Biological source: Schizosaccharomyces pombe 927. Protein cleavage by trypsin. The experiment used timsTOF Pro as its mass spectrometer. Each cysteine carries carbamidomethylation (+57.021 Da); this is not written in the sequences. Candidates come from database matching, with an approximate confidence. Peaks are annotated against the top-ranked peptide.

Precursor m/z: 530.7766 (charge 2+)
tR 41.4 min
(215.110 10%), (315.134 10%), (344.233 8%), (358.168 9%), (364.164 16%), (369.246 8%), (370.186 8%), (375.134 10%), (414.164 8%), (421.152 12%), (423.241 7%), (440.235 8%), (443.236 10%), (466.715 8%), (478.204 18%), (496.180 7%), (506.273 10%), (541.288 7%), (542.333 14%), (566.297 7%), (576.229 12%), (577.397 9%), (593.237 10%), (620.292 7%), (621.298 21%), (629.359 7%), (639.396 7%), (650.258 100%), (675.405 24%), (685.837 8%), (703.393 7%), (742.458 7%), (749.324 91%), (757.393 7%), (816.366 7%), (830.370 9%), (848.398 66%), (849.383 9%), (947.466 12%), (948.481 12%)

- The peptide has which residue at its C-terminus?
  That is lysine (K).

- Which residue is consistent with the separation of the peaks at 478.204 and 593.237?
  Difference 115.033, in line with aspartate (D) (residue mass 115.027).

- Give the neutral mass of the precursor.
  M = (m/z − 1.00728) × 2 = 1059.539 Da.

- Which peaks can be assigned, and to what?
  364.164 [y3], 478.204 [y5], 593.237 [y6], 650.258 [y7], 749.324 [y8], 848.398 [y9], 947.466 [y10]

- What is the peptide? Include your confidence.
  LVVVGDGGCGK [secure]